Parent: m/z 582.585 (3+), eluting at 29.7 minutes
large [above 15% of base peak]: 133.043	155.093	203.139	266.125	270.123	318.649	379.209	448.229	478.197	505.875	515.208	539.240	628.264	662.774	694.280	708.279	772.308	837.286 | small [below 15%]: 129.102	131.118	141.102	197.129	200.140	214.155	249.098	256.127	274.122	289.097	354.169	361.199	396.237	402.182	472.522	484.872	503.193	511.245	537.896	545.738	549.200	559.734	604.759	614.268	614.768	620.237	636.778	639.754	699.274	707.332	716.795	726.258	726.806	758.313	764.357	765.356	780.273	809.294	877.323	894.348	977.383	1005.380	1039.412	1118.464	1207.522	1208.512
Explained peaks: 203.139 (y(2)); 1039.412 (y(9)); 266.125 (b(2)); 379.209 (b(3)); 539.240 (b(4)); 270.123 (b(4)++); 318.649 (b(5)++); 707.332 (b(6)); 354.169 (b(6)++); 764.357 (b(7)); 1118.464 (b(10)); 559.734 (b(10)++); 628.264 (b(11)++); 708.279 (b(12)++); 772.308 (b(13)++); 249.098 (b(2)-NH3); 361.199 (b(3)-H2O); 699.274 (b(12)-H2O++); 511.245 (a(4)); 274.122 (int(LC[Carbamidomethyl])); 289.097 (int(C[Carbamidomethyl]Q)); 402.182 (int(QLC[Carbamidomethyl])); 133.043 (immonium C(cam))
Sequences that fit:
* HQLC[Carbamidomethyl]PAGC[Carbamidomethyl]GHHC[Carbamidomethyl]QLA: confident
Modified residues: carbamidomethylation on C4, carbamidomethylation on C8 and carbamidomethylation on C12
Molecular formula: C70H108N26O21S3
Theoretical neutral mass: 1744.7344 Da
Explained intensity: 51%
Bonds covered: 10 of 14
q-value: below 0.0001
From protein: GATOR2 complex protein WDR24 (LOC113502209, A0A7E5WFI7)
Organism: Trichoplusia ni
Precursor neutral mass: 1744.733 Da

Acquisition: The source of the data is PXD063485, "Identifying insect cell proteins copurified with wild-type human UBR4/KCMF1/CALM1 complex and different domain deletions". The sample under study is from Trichoplusia ni. Protease: trypsin. Instrument: Orbitrap Exploris 480 (fragmentation by HCD).